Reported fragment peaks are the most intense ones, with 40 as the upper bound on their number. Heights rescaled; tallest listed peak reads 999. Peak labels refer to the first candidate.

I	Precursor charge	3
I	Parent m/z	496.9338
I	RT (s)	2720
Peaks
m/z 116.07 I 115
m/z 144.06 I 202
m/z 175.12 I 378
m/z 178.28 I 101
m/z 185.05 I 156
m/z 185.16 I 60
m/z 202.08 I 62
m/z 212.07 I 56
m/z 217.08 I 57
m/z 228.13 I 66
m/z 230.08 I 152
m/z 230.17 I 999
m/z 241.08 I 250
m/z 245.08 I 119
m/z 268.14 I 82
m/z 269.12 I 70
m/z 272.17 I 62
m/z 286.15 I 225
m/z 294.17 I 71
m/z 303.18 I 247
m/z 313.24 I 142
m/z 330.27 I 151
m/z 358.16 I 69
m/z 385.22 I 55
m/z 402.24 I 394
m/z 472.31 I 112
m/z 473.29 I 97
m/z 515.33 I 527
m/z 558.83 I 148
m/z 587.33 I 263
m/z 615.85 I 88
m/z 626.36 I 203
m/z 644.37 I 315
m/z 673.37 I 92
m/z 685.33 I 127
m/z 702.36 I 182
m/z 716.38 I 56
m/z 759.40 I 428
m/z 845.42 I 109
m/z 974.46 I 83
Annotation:
- 230.17: whole tag
- 515.33: y4
- 759.40: y6
- 402.24: y3
- 175.12: y1
- 644.37: y5
- 587.33: internal-DNK[TMT6plex]
- 241.08: b2-H2O
- 303.18: y2
- 286.15: y2-NH3
- 626.36: y5-H2O
- 144.06: b1
- 702.36: internal-DNK[TMT6plex]D
- 230.08: internal-DN
- 558.83: y7(2+)
- 245.08: internal-DE
- 116.07: a1
- 472.31: internal-NK[TMT6plex]
- 845.42: b5
- 473.29: internal-K[TMT6plex]D
- 673.37: y9(2+)
- 615.85: y8(2+)
- 974.46: b6
- 358.16: internal-DEL
- 228.13: internal-VQ
- 202.08: internal-DN-CO
- 217.08: internal-DE-CO
- 716.38: internal-NK[TMT6plex]DE
- 385.22: y3-NH3
Call: [Acetyl]-TDNK[TMT6plex]DELVQR (confidence 99%)
PTMs: acetylation on the N-terminus and a TMT 6/10/11-plex tag on K4; Calculated monoisotopic mass: 1487.7783 Da; Share of listed intensity explained: 85%; Backbone bonds with an ion: 9 of 9; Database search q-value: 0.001; Precursor neutral mass: 1487.780 Da

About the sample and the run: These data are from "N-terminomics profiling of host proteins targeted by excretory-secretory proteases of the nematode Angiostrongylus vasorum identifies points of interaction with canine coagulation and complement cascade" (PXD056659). Species in the dataset: Canis lupus familiaris and Angiostrongylus vasorum. Experimental condition: material: serum; health: healthy; tmt channels: Angiostrongylus vasorum ESP-treated and PBS control, 5 dogs each; extract: post-polymer N-terminal peptides (TAILS). Proteins were proteolysed with trypsin. MS instrument: Orbitrap Fusion Lumos | fragmentation: HCD.